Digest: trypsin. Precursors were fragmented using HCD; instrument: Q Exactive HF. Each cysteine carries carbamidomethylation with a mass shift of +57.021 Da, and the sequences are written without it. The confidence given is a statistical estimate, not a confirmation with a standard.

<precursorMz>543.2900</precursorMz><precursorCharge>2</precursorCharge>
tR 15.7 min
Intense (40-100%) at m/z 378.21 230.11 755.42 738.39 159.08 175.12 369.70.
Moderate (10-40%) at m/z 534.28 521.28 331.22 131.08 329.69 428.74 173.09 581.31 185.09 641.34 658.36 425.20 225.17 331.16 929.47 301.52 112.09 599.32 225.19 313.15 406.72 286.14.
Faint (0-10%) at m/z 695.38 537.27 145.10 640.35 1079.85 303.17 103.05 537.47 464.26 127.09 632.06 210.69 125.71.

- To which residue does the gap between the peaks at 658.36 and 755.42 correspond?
  Peak-to-peak difference 97.06; matches proline (P), residue mass 97.05.

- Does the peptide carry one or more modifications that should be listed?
  Modifications to report: none.

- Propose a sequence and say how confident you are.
  SAATPPTERR
P(correct): 99%
Not ruled out: -

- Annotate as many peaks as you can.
  112.09: imm. R-NH3, 131.08: a2, 145.10: internal AT-CO, 159.08: b2, 173.09: internal AT, 175.12: y1, 230.11: b3, 303.17: a4, 313.15: b4-H2O, 329.69: y5++, 331.16: b4, 331.22: y2, 369.70: y6-NH3++, 378.21: y6++, 425.20: internal PPTE, 428.74: y7++, 464.26: y8++, 534.28: p-H2O++, 581.31: internal PPTER, 640.35: y5-H2O, 641.34: y5-NH3, 658.36: y5, 738.39: y6-NH3, 755.42: y6